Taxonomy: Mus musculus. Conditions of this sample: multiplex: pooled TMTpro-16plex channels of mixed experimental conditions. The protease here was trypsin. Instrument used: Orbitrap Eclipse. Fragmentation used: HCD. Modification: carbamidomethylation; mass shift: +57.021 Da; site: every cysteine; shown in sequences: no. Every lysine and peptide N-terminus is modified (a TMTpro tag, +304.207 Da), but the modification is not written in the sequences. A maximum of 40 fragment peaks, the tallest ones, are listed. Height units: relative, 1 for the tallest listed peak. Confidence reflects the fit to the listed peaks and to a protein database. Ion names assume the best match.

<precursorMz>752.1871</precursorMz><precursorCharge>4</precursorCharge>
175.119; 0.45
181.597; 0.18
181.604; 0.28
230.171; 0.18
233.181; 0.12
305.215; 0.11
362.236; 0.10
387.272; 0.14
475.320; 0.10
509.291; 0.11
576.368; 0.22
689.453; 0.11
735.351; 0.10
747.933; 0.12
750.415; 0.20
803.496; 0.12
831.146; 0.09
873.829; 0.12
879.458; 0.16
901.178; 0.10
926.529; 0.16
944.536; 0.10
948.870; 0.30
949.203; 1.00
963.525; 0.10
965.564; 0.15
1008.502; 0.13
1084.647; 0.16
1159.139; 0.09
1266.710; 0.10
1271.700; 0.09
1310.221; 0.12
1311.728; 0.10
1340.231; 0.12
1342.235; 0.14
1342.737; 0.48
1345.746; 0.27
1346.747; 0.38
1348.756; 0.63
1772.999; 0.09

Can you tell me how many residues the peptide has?
Residue count: 18.

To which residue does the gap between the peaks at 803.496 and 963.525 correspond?
The distance between the peaks is 160.029, which fits the residue mass of cysteine (C) with carbamidomethylation, 160.031.

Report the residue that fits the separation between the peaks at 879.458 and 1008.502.
The gap amounts to 129.044; the matching residue is glutamate (E) at residue mass 129.043.

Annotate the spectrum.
{"y1 +R": 175.119, "y3 +LV": 387.272, "y6 +AYE": 750.415, "y7 +E": 879.458, "y8 +E": 1008.502, "y11 2+ +GKK": 965.564, "y14 2+ +NCL": 1159.139, "b1 +G": 362.236, "b2 +L": 475.320, "b3 +T": 576.368, "b4 +L": 689.453, "b5 +N": 803.496, "b6 +C": 963.525, "b15 3+": 873.829, "b17 3+ +LV": 944.536, "precursor-NH3 4+": 747.933, "whole tag": 305.215}

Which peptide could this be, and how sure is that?
GLTLNCLGKKEEAYELVR (confident)

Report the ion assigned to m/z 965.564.
That's y11 2+ at m/z 965.564, in other words the last 11 residues (GKKEEAYELVR), charge 2+.

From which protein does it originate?
N-alpha-acetyltransferase 15, NatA auxiliary subunit (Naa15, Q80UM3), residues 53 to 70.

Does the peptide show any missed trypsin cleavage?
Yes; the enzyme missed 2, after K9 and K10.